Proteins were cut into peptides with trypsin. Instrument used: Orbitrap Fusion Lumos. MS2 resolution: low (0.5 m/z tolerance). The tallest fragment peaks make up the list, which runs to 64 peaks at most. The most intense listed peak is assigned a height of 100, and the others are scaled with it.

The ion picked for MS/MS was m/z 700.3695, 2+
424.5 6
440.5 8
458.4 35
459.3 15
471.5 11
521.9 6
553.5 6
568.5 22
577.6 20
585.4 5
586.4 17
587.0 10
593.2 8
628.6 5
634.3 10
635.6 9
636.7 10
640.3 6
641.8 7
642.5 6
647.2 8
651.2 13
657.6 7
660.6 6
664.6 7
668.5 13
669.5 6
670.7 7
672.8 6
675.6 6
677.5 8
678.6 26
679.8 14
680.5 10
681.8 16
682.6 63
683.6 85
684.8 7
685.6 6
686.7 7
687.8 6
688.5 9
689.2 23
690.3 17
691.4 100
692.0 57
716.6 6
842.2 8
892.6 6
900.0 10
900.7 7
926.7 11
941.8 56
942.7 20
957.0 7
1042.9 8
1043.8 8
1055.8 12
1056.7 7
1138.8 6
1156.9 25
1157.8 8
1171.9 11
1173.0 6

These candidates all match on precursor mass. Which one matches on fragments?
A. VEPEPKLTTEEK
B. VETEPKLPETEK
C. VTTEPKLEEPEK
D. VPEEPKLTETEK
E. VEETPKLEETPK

E
Matched fragment ions of the b and y series: 5 for A, 8 for B, 1 for C, 3 for D and 13 for E.

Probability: 99%
What each peak is: y(6) 716.6, y(8) 941.8, y(8)++ 471.5, y(9) 1042.9, y(10) 1171.9, y(11)++ 651.2, b(8) 926.7, b(9) 1055.8, b(10) 1156.9, b(10)-H2O 1138.8, y(5)-NH3 or y(10)++ 586.4, precursor-H2O++ 691.4, y(8) 13C 942.7, b(9) 13C 1056.7, b(10) 13C 1157.8, y(10) 13C 1173.0